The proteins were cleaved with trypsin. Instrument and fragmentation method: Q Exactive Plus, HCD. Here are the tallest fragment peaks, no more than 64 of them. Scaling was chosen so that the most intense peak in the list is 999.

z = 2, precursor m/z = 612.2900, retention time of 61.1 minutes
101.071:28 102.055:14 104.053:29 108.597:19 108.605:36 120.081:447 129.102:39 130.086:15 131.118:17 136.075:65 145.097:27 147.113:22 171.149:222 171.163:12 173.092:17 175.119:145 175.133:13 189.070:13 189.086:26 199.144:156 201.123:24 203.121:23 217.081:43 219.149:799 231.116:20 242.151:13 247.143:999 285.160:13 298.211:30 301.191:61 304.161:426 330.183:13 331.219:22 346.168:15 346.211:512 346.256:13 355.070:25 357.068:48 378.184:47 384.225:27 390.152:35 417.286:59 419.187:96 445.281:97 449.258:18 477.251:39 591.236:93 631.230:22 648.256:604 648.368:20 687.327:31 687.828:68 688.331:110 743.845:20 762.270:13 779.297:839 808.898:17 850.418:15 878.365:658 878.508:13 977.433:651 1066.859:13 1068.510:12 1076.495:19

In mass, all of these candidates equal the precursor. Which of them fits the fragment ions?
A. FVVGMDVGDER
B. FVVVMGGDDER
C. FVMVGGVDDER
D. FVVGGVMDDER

(B)
Matched b and y ion counts: 8 for A, 13 for B, 8 for C and 8 for D.

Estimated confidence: confident, 99%
What each peak is:
  175.119 y1
  304.161 y2
  419.187 y3
  591.236 y5
  648.256 y6
  779.297 y7
  390.152 y7++
  878.365 y8
  977.433 y9
  1076.495 y10
  247.143 b2
  346.211 b3
  445.281 b4
  631.230 y6-NH3
  762.270 y7-NH3
  219.149 a2
  417.286 a4
  171.149 internal-VV-CO
  189.070 internal-MG
  199.144 internal-VV
  203.121 internal-VM-CO
  231.116 internal-VM
  298.211 internal-VVV
  330.183 internal-VVM
  102.055 imm E
  104.053 imm M
  120.081 imm F